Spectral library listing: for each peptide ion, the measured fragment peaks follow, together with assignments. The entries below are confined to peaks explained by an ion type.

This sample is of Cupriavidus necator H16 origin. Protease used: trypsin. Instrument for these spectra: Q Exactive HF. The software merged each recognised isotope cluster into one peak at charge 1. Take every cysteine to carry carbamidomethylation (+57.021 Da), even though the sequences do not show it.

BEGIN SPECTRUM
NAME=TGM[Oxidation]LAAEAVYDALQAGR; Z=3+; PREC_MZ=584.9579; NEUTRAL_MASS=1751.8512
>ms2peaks
1) x:102.055 I:6 annotation:imm. E
2) x:136.076 I:100 annotation:imm. Y
3) x:143.082 I:6 annotation:internal AA
4) x:143.118 I:6 annotation:internal AV-CO
5) x:158.093 I:6 annotation:y(1)-NH3
6) x:171.113 I:12 annotation:internal AV
7) x:175.119 I:14 annotation:y(1)
8) x:201.087 I:8 annotation:internal AE
9) x:232.141 I:8 annotation:y(2)
10) x:279.097 I:11 annotation:internal YD
11) x:303.177 I:9 annotation:y(3)
12) x:350.133 I:7 annotation:internal YDA
13) x:414.214 I:8 annotation:y(4)-NH3
14) x:431.235 I:19 annotation:y(4)
15) x:490.231 I:5 annotation:b(5)
16) x:544.319 I:15 annotation:y(5)
17) x:615.355 I:22 annotation:y(6)
18) x:690.302 I:6 annotation:b(7)
19) x:697.355 I:5 annotation:b(8)-CH4SO
20) x:730.384 I:27 annotation:y(7)
21) x:743.340 I:5 annotation:b(8)-H2O
22) x:761.355 I:10 annotation:b(8)
23) x:893.444 I:32 annotation:y(8)
END SPECTRUM
ID confidence: 0.99

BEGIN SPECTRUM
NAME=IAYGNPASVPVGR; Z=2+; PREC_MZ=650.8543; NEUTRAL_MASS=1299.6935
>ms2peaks
1) x:136.076 I:100 annotation:imm. Y
2) x:141.102 I:8 annotation:internal PA-CO
3) x:157.134 I:14 annotation:a(2)
4) x:169.096 I:7 annotation:internal PA
5) x:175.119 I:10 annotation:y(1)
6) x:185.128 I:25 annotation:b(2)
7) x:221.091 I:11 annotation:internal YG
8) x:428.263 I:35 annotation:y(4)
9) x:614.363 I:17 annotation:y(6)
10) x:685.395 I:10 annotation:y(7)
11) x:782.454 I:76 annotation:y(8)
12) x:953.514 I:20 annotation:y(10)
13) x:1116.587 I:11 annotation:y(11)
END SPECTRUM
ID confidence: 0.99

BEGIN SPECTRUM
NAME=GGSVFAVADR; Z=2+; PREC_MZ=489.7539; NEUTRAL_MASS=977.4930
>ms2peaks
1) x:112.087 I:6 annotation:imm. R-NH3
2) x:120.081 I:74 annotation:imm. F
3) x:158.092 I:16 annotation:y(1)-NH3
4) x:159.113 I:34 annotation:internal SV-CO
5) x:169.097 I:12 annotation:internal SV-H2O
6) x:171.112 I:7 annotation:internal AV
7) x:175.119 I:86 annotation:y(1)
8) x:184.071 I:32 annotation:b(3)-H2O
9) x:187.109 I:13 annotation:internal SV
10) x:191.118 I:10 annotation:internal FA-CO
11) x:202.083 I:36 annotation:b(3)
12) x:219.113 I:18 annotation:internal FA
13) x:219.150 I:14 annotation:internal VF-CO
14) x:247.142 I:8 annotation:internal VF
15) x:273.122 I:8 annotation:y(2)-NH3
16) x:283.140 I:20 annotation:b(4)-H2O
17) x:290.147 I:9 annotation:y(2)
18) x:344.153 I:11 annotation:y(3)-NH3
19) x:361.182 I:21 annotation:y(3)
20) x:460.253 I:35 annotation:y(4)
21) x:531.290 I:73 annotation:y(5)
22) x:678.357 I:100 annotation:y(6)
END SPECTRUM
ID confidence: 0.99

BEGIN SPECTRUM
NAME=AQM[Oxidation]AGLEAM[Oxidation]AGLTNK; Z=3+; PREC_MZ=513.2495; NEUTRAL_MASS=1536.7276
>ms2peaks
1) x:101.071 I:10 annotation:imm. Q
2) x:102.056 I:31 annotation:imm. E
3) x:129.102 I:100 annotation:y(1)-H2O
4) x:130.086 I:23 annotation:y(1)-NH3
5) x:147.113 I:22 annotation:y(1)
6) x:200.104 I:27 annotation:b(2)
7) x:242.150 I:11 annotation:internal AGL
8) x:244.131 I:11 annotation:y(2)-NH3
9) x:261.156 I:25 annotation:y(2)
10) x:276.102 I:17 annotation:internal M[Oxidation]AG
11) x:347.139 I:12 annotation:b(3)
12) x:362.205 I:23 annotation:y(3)
13) x:475.196 I:14 annotation:b(5)
14) x:532.310 I:23 annotation:y(5)
15) x:603.351 I:24 annotation:y(6)
16) x:717.329 I:10 annotation:b(7)
END SPECTRUM
ID confidence: 0.99

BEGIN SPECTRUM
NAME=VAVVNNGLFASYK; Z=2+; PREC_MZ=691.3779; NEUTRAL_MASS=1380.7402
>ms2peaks
1) x:120.081 I:11 annotation:imm. F
2) x:129.103 I:23 annotation:y(1)-H2O
3) x:130.086 I:11 annotation:y(1)-NH3
4) x:136.076 I:9 annotation:imm. Y
5) x:143.118 I:50 annotation:a(2)
6) x:147.113 I:22 annotation:y(1)
7) x:159.076 I:3 annotation:internal AS
8) x:171.113 I:100 annotation:b(2)
9) x:171.149 I:20 annotation:internal VV-CO
10) x:199.144 I:9 annotation:internal VV
11) x:214.120 I:6 annotation:internal VN
12) x:229.093 I:5 annotation:internal NN
13) x:270.181 I:42 annotation:b(3)
14) x:286.115 I:8 annotation:internal NNG
15) x:310.174 I:5 annotation:y(2)
16) x:397.207 I:9 annotation:y(3)
17) x:468.242 I:14 annotation:y(4)
18) x:615.309 I:12 annotation:y(5)
19) x:785.422 I:7 annotation:y(7)
20) x:899.467 I:5 annotation:y(8)
21) x:996.478 I:6 annotation:y(9)-NH3
22) x:1013.505 I:29 annotation:y(9)
23) x:1112.564 I:15 annotation:y(10)
END SPECTRUM
ID confidence: 0.99